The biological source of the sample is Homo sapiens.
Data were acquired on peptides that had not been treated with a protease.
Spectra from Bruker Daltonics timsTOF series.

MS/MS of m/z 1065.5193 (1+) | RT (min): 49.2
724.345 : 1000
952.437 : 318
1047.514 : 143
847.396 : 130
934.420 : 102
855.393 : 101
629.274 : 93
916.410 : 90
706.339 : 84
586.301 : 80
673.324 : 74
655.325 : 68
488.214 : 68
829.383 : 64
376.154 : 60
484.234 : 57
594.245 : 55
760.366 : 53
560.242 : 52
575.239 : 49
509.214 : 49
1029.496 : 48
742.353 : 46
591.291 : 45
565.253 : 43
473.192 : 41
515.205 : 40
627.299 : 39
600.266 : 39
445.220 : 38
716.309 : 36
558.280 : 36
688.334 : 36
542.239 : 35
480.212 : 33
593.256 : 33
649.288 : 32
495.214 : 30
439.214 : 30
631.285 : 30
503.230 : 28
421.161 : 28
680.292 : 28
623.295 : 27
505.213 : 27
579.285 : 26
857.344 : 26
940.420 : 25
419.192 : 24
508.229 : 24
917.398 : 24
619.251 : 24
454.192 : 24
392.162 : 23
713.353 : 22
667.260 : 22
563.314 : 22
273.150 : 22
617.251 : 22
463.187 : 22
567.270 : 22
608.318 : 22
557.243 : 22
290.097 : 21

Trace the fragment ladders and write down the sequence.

The precursor appears at m/z 1065.5193 with charge 1+; its neutral mass is 1064.512 Da.

Stepping through the y ions from the C-terminus, beginning from water plus a proton (19.018):
y(n) 480.212: +461.194 = an unresolved gap
y(n) 627.299: +147.087 = F
y(n) 724.345: +97.046 = P
y(n) 855.393: +131.048 = M
y(n) 952.437: +97.044 = P
Difference between MH+ and the last y ion: 113.08 = L/I

From the N-terminus, the b series, with one proton (1.007) as its origin:
b(n) 586.301: +585.294 = an unresolved gap
b(n) 673.324: +87.023 = S
b(n) 760.366: +87.042 = S
b(n) 847.396: +87.030 = S
b(n) 934.420: +87.024 = S
Last b -> MH+ - H2O (whole peptide): 113.09 = L/I

The match is IPMPFSSSSL (calculated mass 1064.521 Da). The ladders do not distinguish L from I.

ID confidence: 99%
Identified fragments: 724.345: y7, 952.437: y9, 1047.514: p-H2O, 847.396: b8, 934.420: b9, 855.393: y8, 916.410: b9-H2O, 706.339: y7-H2O, 586.301: b5, 673.324: b6, 655.325: b6-H2O, 829.383: b8-H2O, 760.366: b7, 560.242: internal PMPFS, 742.353: b7-H2O, 627.299: y6, 480.212: y5, 593.256: internal PFSSSS, 419.192: internal PFSS, 917.398: b9-H2O M+1